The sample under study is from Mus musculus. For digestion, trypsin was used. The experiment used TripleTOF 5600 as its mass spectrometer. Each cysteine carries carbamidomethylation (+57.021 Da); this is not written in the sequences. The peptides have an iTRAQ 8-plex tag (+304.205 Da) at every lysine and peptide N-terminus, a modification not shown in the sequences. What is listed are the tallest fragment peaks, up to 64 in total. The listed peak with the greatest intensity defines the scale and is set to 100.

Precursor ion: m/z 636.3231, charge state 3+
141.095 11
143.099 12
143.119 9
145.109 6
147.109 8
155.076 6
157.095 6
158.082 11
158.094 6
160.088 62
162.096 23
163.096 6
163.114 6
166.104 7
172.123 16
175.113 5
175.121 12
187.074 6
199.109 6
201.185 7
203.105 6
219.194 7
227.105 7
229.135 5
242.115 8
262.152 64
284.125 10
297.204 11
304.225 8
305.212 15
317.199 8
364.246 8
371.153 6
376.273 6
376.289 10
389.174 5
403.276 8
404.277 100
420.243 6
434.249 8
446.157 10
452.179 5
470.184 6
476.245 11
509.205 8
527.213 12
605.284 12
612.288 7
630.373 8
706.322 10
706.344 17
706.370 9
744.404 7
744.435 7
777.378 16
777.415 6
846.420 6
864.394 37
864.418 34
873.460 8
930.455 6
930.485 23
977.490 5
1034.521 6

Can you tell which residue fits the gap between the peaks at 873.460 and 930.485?
A difference of 57.025 is observed; it matches glycine (G), residue mass 57.021.

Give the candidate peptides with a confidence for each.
{"VPEGGEGISATEVDSR": "firm"}

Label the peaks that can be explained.
404.277	b1+
262.152	y2+
864.394	y8+
930.485	b7+
706.344	y6+
777.378	y7+
305.212	intact tag
175.121	y1+
527.213	PEGGEG internal
605.284	y5+
476.245	y4+
284.125	PEG internal
376.289	a1+
630.373	b3+
873.460	b6+
1034.521	y10+
158.094	y1-NH3+
977.490	y9+

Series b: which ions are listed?
b1, b3, b6 and b7.

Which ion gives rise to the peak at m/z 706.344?
m/z 706.344 corresponds to y6+, i.e. the last 6 residues (TEVDSR), charge 1+.

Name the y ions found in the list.
y1, y2, y4, y5, y6, y7, y8, y9 and y10.